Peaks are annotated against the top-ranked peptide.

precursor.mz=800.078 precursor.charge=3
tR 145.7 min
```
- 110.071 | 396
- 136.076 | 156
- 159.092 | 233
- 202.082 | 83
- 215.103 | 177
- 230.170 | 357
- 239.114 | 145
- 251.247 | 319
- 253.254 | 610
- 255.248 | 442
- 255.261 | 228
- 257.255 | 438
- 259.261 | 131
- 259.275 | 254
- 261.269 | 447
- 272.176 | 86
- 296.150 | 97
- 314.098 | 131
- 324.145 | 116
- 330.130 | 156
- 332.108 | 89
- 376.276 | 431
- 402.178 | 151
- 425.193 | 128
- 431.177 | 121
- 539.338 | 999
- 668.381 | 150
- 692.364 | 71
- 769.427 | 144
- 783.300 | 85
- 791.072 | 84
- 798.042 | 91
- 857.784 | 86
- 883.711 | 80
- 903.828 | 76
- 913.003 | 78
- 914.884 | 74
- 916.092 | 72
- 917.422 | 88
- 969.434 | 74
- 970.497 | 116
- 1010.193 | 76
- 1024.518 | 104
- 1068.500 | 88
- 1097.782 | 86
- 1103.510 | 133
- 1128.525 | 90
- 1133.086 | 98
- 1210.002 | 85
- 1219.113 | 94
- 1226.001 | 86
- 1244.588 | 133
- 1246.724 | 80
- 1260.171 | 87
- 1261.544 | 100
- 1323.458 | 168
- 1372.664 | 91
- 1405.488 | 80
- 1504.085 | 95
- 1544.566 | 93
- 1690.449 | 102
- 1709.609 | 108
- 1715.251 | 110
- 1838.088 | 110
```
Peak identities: 376.276: y1 +K[TMT6plex], 539.338: y2 +Y, 668.381: y3 +E, 769.427: y4 +T, 970.497: y6 +SN, 215.103: b2 +VD, 330.130: b3 +D, 431.177: b4 +T, 1244.588: b10, 1024.518: y7-NH3, 314.098: DDT-H2O internal, 332.108: DDT internal, 402.178: YTH internal, 425.193: THW internal, 110.071: imm. H, 136.076: imm. Y, 159.092: imm. W, 230.170: intact tag
Ranking:
#1 VDDTIYTHWILASNTEYK[TMT6plex]: 99%
Modified residues: a TMT 6/10/11-plex tag on K18
Share of listed intensity explained: 39%
Cleavages seen: 9 of 17
Protein's organism: Mytilus galloprovincialis
Observed mass: 2397.212 Da
Residues the ladder does not order: V1-D2, I5-I10, L11-A12, S13-N14

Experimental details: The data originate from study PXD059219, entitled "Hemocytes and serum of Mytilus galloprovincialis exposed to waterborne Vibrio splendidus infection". The sample was sourced from Mytilus galloprovincialis. Sample details: run type: fraction series; material: hemocytes; tmt mix: 5 control and 5 Vibrio splendidus infected pools; fraction: high pH fraction 5. Digestion of the proteins employed trypsin. The data come from LTQ Orbitrap Elite.